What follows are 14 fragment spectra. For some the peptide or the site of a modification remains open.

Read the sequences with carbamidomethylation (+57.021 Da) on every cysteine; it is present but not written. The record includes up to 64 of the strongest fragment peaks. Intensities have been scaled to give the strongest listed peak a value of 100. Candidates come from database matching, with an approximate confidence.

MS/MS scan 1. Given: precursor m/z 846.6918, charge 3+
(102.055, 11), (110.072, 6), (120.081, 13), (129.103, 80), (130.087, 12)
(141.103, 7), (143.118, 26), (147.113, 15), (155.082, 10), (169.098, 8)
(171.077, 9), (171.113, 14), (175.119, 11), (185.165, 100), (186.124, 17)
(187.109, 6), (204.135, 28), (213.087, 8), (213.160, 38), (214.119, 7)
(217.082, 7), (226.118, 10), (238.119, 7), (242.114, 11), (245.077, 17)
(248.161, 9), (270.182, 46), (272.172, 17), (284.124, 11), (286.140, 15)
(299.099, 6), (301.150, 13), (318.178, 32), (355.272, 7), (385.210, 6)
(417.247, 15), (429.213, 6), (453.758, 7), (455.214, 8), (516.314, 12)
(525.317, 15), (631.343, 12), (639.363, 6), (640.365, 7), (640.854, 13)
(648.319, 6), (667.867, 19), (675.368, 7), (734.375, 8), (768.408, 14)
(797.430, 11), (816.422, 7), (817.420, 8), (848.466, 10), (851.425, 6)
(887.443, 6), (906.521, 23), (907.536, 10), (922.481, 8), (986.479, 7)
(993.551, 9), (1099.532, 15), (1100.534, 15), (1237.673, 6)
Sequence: LVGLDENS[+79.9663]DEGEDVAM[+15.9949]HDVVNGK (strong)
From protein: Serine/threonine-protein kinase (camk-4, V5IPS5)
Taxon: Neurospora crassa
Annotated peaks:
  147.113 y1
  204.135 y2
  318.178 y3
  417.247 y4
  516.314 y5
  631.343 y6
  768.408 y7
  986.479 y9
  213.160 b2
  270.182 b3
  129.103 y1-H2O
  130.087 y1-NH3
  186.124 y2-H2O
  187.109 y2-NH3
  301.150 y3-NH3
  922.481 y9-CH4SO
  185.165 a2
  286.140 int GLD
  385.210 int VGLD
  102.055 E immonium
  110.072 H immonium

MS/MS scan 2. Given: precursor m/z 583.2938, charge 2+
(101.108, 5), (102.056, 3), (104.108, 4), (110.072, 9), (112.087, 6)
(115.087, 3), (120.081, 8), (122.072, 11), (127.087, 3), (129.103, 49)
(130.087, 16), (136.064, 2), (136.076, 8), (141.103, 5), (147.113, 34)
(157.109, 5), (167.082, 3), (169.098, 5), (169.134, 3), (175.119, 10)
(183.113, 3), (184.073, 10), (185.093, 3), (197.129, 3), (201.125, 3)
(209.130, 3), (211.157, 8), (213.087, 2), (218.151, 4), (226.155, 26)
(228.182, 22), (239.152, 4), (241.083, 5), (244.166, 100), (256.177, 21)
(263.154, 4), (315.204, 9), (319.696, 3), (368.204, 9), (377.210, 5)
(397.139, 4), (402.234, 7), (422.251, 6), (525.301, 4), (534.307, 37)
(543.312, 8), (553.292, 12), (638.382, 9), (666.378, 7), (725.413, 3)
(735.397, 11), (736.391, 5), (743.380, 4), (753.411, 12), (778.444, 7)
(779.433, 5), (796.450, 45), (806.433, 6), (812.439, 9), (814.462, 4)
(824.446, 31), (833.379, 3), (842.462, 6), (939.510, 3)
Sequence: RVPS[+79.9663]MISAPK (very strong)
From protein: TORC1 subunit TCO89 (NCU04795, Q7S6P0)
Taxon: Neurospora crassa
Annotated peaks:
  147.113 y1
  244.166 y2
  315.204 y3
  402.234 y4
  256.177 b2
  129.103 y1-H2O
  130.087 y1-NH3
  226.155 y2-H2O
  812.439 y8-H3PO4
  239.152 b2-NH3
  422.251 b4-H3PO4
  553.292 b5-H3PO4
  666.378 b6-H3PO4
  753.411 b7-H3PO4
  833.379 b7-H2O
  377.210 b7-H3PO4++
  824.446 b8-H3PO4
  228.182 a2
  534.307 precursor-H3PO4++
  141.103 int AP-CO
  169.098 int AP
  169.134 int VP-CO
  183.113 int IS-H2O
  197.129 int VP
  201.125 int IS
  101.108 K immonium
  112.087 R-NH3 immonium

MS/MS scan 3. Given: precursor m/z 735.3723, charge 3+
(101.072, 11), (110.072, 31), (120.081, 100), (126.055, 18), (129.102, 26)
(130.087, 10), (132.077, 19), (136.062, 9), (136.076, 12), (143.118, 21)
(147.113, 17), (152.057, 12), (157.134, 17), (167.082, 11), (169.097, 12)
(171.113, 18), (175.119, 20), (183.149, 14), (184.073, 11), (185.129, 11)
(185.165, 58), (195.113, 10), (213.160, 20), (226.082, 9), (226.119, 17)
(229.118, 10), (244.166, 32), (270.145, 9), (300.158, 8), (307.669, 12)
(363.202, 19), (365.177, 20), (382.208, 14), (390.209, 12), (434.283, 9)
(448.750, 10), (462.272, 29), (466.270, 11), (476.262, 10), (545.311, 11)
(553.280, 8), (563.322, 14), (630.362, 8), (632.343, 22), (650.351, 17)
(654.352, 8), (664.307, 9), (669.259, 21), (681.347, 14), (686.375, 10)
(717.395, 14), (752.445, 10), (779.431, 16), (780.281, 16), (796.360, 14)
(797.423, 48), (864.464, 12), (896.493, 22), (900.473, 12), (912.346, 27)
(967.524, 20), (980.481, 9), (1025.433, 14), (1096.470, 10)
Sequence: LVPPPAVTSFVALDQGNSS[+79.9663]PK (moderate) or LVPPPAVTSFVALDQGNS[+79.9663]SPK (very weak)
From protein: Sec23/Sec24 family protein (NCU06868, Q7S0J9)
Taxon: Neurospora crassa
Annotated peaks under the best match:
  147.113 y1
  244.166 y2
  669.259 y6
  912.346 y8
  1025.433 y9
  1096.470 y10
  213.160 b2
  129.102 y1-H2O
  130.087 y1-NH3
  185.165 a2
  300.158 int ALD
  363.202 int PPPA
  462.272 int PPPAV
  466.270 int PPAVT
  563.322 int PPPAVT
  101.072 Q immonium
  120.081 F immonium

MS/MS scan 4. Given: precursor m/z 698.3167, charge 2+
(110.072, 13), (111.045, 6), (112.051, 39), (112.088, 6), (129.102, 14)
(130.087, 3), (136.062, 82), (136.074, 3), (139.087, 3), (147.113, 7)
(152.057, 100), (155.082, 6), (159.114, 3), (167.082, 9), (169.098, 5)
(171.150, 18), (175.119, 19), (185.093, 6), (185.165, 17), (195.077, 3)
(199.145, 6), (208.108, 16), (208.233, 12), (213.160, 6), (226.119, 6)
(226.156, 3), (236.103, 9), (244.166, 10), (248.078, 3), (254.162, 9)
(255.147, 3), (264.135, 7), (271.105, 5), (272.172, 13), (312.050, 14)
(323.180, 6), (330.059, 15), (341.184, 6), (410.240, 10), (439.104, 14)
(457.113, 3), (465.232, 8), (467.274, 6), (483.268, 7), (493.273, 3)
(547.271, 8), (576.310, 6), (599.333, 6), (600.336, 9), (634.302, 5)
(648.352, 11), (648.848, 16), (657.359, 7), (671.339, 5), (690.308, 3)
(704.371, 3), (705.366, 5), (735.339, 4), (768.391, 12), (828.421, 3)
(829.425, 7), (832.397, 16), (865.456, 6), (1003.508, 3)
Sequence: VLSS[+79.9663]PPTSPGAM[+15.9949]R (moderate) or VLS[+79.9663]SPPTSPGAM[+15.9949]R (very weak)
From protein: Sterol 3-beta-glucosyltransferase (apg-12, Q7S1I0)
Taxon: Neurospora crassa
Annotated peaks under the best match:
  175.119 y1
  547.271 y5
  634.302 y6
  735.339 y7
  832.397 y8
  465.232 y9++
  213.160 b2
  483.268 y5-CH4SO
  865.456 y9-CH4SO
  185.165 a2
  112.088 R-NH3 immonium

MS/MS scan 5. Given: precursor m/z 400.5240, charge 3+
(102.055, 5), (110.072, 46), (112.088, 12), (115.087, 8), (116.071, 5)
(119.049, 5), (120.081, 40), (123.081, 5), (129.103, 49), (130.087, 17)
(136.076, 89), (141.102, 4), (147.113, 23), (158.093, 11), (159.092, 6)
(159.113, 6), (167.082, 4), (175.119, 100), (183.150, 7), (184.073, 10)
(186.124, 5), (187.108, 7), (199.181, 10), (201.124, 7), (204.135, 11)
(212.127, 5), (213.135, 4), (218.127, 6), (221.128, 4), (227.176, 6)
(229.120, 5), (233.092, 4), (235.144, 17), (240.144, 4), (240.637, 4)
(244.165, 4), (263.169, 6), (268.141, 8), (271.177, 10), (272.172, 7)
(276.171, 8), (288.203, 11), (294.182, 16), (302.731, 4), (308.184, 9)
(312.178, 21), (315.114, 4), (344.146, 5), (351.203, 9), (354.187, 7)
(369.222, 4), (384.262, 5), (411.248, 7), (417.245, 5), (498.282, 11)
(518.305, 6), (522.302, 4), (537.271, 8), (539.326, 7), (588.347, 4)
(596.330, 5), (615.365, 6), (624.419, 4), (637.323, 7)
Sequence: KFS[+79.9663]TGTSVHR (weak) or KFST[+79.9663]GTSVHR (very weak) or KFSTGT[+79.9663]SVHR (very weak) or KFSTGTS[+79.9663]VHR (very weak)
From protein: Clock-controlled protein 9 (ccg-9, Q7RVS4)
Taxon: Neurospora crassa
Annotated peaks under the best match:
  175.119 y1
  312.178 y2
  411.248 y3
  498.282 y4
  276.171 b2
  158.093 y1-NH3
  240.637 y4-H2O++
  110.072 H immonium
  112.088 R-NH3 immonium
  120.081 F immonium

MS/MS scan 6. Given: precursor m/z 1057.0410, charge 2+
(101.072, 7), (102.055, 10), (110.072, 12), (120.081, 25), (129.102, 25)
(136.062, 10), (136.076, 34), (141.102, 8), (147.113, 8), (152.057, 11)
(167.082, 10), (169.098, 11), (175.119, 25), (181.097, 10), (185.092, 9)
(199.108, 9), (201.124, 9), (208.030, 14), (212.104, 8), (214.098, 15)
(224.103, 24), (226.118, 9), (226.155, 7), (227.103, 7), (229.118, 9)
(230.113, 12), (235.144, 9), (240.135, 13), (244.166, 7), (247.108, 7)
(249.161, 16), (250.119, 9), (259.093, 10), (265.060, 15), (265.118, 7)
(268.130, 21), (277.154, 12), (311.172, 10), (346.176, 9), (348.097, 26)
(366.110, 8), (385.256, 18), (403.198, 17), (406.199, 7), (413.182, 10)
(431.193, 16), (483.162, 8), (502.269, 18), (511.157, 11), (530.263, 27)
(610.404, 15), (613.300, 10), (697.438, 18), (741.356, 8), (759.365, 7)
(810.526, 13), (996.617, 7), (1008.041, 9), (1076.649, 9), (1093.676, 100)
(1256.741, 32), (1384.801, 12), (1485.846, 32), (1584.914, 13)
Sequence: S[+79.9663]PTYVTQYPSVLSPKPLR (strong) or SPT[+79.9663]YVTQYPSVLSPKPLR (very weak)
From protein: Glycogenin (gnn, V5ILS6)
Taxon: Neurospora crassa
Annotated peaks under the best match:
  175.119 y1
  385.256 y3
  610.404 y5
  697.438 y6
  810.526 y7
  996.617 y9
  1093.676 y10
  1256.741 y11
  1384.801 y12
  1485.846 y13
  1584.914 y14
  265.060 b2
  366.110 b3
  1076.649 y10-NH3
  167.082 b2-H3PO4
  268.130 b3-H3PO4
  348.097 b3-H2O
  431.193 b4-H3PO4
  511.157 b4-H2O
  530.263 b5-H3PO4
  759.365 b7-H3PO4
  1008.041 precursor-H3PO4++
  181.097 int PT-H2O
  185.092 int PS
  199.108 int PT
  201.124 int VT
  212.104 int TQ-H2O
  226.155 int PK
  230.113 int TQ
  247.108 int TY-H2O
  265.118 int TY
  101.072 Q immonium
  136.076 Y immonium

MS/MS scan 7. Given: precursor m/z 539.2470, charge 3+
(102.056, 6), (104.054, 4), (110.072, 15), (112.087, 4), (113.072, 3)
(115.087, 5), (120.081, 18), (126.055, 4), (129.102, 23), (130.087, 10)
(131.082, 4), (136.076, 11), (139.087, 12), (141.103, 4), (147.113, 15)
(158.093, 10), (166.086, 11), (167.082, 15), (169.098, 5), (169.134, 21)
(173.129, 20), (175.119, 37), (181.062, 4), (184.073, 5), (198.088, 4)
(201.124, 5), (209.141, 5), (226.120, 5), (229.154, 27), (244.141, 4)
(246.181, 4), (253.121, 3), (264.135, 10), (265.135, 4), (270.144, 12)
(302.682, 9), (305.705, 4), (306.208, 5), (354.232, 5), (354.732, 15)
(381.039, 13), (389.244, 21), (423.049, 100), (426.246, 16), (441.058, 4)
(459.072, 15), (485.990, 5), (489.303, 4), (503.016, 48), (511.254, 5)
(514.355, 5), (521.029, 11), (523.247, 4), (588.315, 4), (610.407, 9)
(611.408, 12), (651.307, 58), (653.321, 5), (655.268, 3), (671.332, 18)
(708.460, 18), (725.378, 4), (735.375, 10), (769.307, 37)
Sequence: RSS[+79.9663]LMNPVGASSSSR (strong) or RS[+79.9663]SLMNPVGASSSSR (very weak)
From protein: Nucleotide-sugar transporter (NCU03097, Q7SCZ0)
Taxon: Neurospora crassa
Annotated peaks under the best match:
  175.119 y1
  523.247 y5
  651.307 y7
  244.141 b2
  655.268 b5
  769.307 b6
  158.093 y1-NH3
  253.121 y5-H2O++
  426.246 b4-H3PO4
  671.332 b6-H3PO4
  104.054 M immonium
  112.087 R-NH3 immonium

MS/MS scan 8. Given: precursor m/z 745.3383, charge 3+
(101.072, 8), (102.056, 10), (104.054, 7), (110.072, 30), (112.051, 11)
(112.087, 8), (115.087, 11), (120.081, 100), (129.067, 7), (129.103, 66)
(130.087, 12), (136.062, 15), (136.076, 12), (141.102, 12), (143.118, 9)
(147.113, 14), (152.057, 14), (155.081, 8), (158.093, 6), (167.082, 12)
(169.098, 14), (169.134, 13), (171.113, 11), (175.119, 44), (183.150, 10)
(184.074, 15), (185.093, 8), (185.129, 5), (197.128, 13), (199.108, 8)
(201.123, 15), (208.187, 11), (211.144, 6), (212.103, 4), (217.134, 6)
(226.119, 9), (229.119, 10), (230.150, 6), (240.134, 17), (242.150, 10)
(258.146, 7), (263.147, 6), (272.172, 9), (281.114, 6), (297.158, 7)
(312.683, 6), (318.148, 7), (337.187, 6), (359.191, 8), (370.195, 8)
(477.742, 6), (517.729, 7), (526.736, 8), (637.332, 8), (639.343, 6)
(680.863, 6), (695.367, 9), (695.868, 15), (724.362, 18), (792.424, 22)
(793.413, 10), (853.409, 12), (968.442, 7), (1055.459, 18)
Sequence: TKEKS[+79.9663]PSGNGLSDESSFLDR (moderate) or TKEKSPS[+79.9663]GNGLSDESSFLDR (very weak)
From protein: MAP kinase kinase kinase (os-4, Q1K904)
Taxon: Neurospora crassa
Annotated peaks under the best match:
  175.119 y1
  637.332 y5
  724.362 y6
  853.409 y7
  968.442 y8
  1055.459 y9
  230.150 b2
  359.191 b3
  158.093 y1-NH3
  240.134 int GLS-H2O
  258.146 int GLS
  102.056 E immonium
  112.087 R-NH3 immonium
  120.081 F immonium

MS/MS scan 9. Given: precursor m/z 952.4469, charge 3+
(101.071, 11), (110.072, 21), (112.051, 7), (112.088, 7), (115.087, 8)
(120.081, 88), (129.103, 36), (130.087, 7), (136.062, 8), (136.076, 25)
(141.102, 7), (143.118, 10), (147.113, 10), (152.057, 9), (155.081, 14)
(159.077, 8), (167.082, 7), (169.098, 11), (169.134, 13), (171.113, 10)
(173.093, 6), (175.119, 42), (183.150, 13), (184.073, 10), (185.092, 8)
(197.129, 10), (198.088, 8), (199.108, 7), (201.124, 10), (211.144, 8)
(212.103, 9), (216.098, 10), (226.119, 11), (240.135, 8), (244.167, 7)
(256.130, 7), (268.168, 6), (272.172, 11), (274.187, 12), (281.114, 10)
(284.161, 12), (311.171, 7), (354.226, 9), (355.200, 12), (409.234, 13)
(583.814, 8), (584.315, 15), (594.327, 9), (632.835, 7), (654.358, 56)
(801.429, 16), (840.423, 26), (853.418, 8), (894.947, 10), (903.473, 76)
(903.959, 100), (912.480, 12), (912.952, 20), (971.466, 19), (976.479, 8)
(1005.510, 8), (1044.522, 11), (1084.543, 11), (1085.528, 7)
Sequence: ISTAPSSITEDNFQS[+79.9663]LLMGEPGPEVR (weak) or ISTAPS[+79.9663]SITEDNFQSLLMGEPGPEVR (very weak) or ISTAPSS[+79.9663]ITEDNFQSLLMGEPGPEVR (very weak) or IST[+79.9663]APSSITEDNFQSLLMGEPGPEVR (very weak)
From protein: Cell wall proline rich protein (NCU02637, Q7SDA9)
Taxon: Neurospora crassa
Annotated peaks under the best match:
  175.119 y1
  274.187 y2
  654.358 y6
  840.423 y8
  971.466 y9
  1084.543 y10
  201.124 b2
  284.161 b3-H2O
  355.200 b4-H2O
  256.130 int APS
  101.071 Q immonium
  112.088 R-NH3 immonium
  120.081 F immonium

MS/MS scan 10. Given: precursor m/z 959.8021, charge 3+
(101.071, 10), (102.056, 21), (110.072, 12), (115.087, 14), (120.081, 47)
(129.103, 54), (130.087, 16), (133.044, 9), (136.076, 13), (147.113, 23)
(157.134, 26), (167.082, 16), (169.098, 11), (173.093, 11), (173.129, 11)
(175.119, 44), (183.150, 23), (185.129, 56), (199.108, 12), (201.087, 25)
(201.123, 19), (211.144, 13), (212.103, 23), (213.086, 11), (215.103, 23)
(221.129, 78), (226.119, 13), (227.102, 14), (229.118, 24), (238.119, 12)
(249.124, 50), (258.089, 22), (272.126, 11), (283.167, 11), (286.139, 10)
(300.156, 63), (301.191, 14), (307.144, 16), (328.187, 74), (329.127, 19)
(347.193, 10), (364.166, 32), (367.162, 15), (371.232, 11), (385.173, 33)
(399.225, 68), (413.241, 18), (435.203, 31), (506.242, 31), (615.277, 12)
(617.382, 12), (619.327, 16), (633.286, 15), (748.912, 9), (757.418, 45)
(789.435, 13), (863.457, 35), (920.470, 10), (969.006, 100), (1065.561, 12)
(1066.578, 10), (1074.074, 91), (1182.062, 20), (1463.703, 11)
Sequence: TFLS[+79.9663]SDPLPNPDQLANNEARPFVVR (weak) or TFLSS[+79.9663]DPLPNPDQLANNEARPFVVR (very weak)
From protein: SAM binding domain-containing protein (NCU07784, Q1K681)
Taxon: Neurospora crassa
Annotated peaks under the best match:
  175.119 y1
  617.382 y5
  757.418 y13++
  863.457 y15++
  969.006 y17++
  1074.074 y19++
  249.124 b2
  1065.561 y19-NH3++
  633.286 b6-H3PO4
  221.129 a2
  101.071 Q immonium
  102.056 E immonium
  120.081 F immonium

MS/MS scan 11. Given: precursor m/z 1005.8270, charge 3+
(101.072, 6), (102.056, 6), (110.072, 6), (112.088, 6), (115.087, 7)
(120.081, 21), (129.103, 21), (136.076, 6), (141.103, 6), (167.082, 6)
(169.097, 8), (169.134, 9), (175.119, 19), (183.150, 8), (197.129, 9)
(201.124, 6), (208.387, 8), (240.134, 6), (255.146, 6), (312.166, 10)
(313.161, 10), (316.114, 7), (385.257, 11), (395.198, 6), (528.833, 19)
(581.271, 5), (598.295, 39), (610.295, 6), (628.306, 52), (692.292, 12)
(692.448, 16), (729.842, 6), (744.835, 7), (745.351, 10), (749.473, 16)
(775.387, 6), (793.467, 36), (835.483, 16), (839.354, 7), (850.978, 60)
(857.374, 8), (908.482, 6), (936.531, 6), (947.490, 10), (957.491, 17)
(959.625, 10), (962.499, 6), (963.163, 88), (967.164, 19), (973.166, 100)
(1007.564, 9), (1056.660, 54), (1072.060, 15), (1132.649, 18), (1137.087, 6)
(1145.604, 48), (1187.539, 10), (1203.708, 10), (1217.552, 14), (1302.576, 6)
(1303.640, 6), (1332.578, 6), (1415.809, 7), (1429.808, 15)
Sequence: S[+79.9663]SRVTDFPTEDDRPSLPVTPAPIQGPR (moderate) or SS[+79.9663]RVTDFPTEDDRPSLPVTPAPIQGPR (very weak)
From protein: Glycogenin (gnn, V5ILS6)
Taxon: Neurospora crassa
Annotated peaks under the best match:
  175.119 y1
  835.483 y8
  936.531 y9
  1132.649 y11
  1429.808 y14
  793.467 y15++
  850.978 y16++
  908.482 y17++
  1072.060 y20++
  1145.604 y21++
  255.146 y2-NH3
  312.166 y3-NH3
  1137.087 y21-NH3++
  313.161 b3-H3PO4
  628.306 b6-H3PO4
  775.387 b7-H3PO4
  1217.552 b11-H3PO4
  1332.578 b12-H3PO4
  744.835 b13-H3PO4++
  973.166 precursor-H3PO4+++
  141.103 int PA-CO
  169.097 int PA
  169.134 int PV-CO
  197.129 int PV
  201.124 int VT
  101.072 Q immonium
  102.056 E immonium
  112.088 R-NH3 immonium
  120.081 F immonium

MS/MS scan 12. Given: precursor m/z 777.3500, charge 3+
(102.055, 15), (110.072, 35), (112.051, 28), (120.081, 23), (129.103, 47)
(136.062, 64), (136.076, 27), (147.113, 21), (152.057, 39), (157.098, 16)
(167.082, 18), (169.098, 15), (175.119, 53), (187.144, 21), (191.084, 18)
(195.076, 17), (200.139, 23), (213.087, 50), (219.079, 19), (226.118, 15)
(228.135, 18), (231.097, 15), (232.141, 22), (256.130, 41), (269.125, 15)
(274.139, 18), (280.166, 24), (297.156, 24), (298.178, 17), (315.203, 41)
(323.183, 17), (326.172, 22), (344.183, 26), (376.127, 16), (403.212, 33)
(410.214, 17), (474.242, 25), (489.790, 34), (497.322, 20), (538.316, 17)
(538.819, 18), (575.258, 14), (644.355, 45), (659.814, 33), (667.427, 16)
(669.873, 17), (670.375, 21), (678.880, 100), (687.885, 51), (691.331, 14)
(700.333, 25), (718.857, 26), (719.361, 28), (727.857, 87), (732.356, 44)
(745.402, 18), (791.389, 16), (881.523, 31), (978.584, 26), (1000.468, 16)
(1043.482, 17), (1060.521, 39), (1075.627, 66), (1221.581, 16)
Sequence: YS[+79.9663]DLNSNPSLVGGSNTGLANNR (weak) or YSDLNSNPS[+79.9663]LVGGSNTGLANNR (very weak) or YSDLNS[+79.9663]NPSLVGGSNTGLANNR (very weak)
From protein: CSI2 protein (NCU04160, Q1K7K2)
Taxon: Neurospora crassa
Annotated peaks under the best match:
  175.119 y1
  403.212 y3
  474.242 y4
  644.355 y6
  745.402 y7
  1060.521 y11
  1043.482 y11-NH3
  575.258 b5-H3PO4
  136.076 Y immonium

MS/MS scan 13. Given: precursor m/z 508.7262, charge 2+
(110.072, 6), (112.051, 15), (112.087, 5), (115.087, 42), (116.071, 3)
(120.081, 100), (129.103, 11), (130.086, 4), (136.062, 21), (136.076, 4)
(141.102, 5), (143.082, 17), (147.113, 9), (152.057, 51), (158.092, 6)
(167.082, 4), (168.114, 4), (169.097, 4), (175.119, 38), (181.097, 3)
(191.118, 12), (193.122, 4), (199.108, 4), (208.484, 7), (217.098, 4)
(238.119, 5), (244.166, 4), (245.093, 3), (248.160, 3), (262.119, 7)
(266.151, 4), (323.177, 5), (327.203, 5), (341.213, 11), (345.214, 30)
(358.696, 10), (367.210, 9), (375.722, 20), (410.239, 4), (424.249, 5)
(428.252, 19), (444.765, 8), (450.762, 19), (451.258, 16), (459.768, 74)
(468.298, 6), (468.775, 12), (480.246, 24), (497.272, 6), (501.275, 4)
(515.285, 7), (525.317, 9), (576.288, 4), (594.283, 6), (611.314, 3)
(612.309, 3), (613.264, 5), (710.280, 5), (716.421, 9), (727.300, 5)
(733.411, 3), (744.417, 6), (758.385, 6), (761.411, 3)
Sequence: AAFNST[+79.9663]PTK (strong) or AAFNS[+79.9663]TPTK (very weak)
From protein: Extracellular mutant protein 11 C-terminal domain-containing protein (NCU08826, Q7S8Y9)
Taxon: Neurospora crassa
Annotated peaks under the best match:
  147.113 y1
  248.160 y2
  345.214 y3
  613.264 y5
  727.300 y6
  143.082 b2
  129.103 y1-H2O
  130.086 y1-NH3
  327.203 y3-H2O
  428.252 y4-H3PO4
  515.285 y5-H3PO4
  710.280 y6-NH3
  115.087 a2
  120.081 F immonium

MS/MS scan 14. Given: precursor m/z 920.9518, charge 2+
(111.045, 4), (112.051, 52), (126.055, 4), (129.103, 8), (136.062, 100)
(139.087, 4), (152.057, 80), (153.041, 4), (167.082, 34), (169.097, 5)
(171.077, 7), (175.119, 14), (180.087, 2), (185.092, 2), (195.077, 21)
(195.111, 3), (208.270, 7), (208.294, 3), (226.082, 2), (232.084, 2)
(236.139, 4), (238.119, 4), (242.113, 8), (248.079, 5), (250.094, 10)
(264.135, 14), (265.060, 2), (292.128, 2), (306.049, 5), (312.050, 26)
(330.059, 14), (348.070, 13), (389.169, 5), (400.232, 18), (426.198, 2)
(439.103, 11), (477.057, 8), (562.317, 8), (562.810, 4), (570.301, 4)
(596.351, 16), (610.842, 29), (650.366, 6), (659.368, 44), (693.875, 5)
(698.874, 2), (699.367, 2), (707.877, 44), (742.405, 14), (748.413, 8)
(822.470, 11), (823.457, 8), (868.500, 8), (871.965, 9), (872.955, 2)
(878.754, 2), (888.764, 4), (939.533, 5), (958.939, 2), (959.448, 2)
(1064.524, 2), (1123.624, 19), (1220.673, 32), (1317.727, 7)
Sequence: STAPS[+79.9663]PPPSAGSKPVPQR (very strong)
From protein: non-specific serine/threonine protein kinase (stk-5, Q7SBJ1)
Taxon: Neurospora crassa
Annotated peaks:
  175.119 y1
  400.232 y3
  596.351 y5
  868.500 y8
  939.533 y9
  1123.624 y11
  562.317 y11++
  1220.673 y12
  610.842 y12++
  1317.727 y13
  659.368 y13++
  650.366 y13-H2O++
  693.875 y14-H3PO4++
  742.405 y15-H3PO4++
  171.077 b2-H2O
  242.113 b3-H2O
  426.198 b5-H3PO4
  871.965 precursor-H3PO4++

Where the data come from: The specimen is from Neurospora crassa. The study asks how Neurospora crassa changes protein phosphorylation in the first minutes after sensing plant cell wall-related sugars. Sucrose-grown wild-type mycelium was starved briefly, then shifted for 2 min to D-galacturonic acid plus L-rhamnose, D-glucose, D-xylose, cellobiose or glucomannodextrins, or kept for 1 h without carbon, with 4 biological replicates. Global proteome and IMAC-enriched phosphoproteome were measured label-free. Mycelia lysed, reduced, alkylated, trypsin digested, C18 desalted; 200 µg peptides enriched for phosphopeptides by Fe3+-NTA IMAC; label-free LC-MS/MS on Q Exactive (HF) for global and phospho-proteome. Digest: trypsin.